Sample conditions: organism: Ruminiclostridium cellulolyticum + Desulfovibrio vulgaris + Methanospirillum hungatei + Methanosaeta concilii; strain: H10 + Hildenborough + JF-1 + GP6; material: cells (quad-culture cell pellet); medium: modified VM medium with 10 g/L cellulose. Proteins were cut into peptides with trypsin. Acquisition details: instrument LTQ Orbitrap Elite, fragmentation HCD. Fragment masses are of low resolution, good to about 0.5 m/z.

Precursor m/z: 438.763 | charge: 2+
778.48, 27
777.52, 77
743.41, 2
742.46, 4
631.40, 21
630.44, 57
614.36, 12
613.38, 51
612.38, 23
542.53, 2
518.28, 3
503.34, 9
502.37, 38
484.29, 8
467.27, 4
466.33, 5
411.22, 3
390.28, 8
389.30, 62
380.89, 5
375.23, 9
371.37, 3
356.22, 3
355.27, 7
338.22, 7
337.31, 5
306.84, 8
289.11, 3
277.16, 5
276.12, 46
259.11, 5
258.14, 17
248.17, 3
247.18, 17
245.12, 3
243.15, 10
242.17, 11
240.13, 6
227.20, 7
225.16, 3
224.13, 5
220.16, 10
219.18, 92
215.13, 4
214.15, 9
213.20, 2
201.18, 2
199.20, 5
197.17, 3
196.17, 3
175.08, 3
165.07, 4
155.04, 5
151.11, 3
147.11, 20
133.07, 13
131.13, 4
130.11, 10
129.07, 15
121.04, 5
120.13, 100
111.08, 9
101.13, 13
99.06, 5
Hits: {"VFQILEK": 0.99}
Modifications: none
Chemical formula: C42H69N9O11
Explained intensity: 76%
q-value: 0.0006
Source protein: Uncharacterized protein (Ccel_1506, B8I232)
Location: 418-424
Identified fragments: 120.13 -> Imm-F, 129.07 -> y1-H2O, 147.11 -> y1, 219.18 -> a2, 247.18 -> b2, 258.14 -> y2-H2O, 276.12 -> y2, 306.84 -> y5-H2O^2, 375.23 -> b3, 389.30 -> y3, 390.28 -> y3 isotope, 484.29 -> y4-H2O, 502.37 -> y4, 503.34 -> y4 isotope, 612.38 -> y5-H2O, 613.38 -> y5-NH3, 614.36 -> y5-NH3 isotope, 630.44 -> y5, 631.40 -> y5 isotope, 777.52 -> y6, 778.48 -> y6 isotope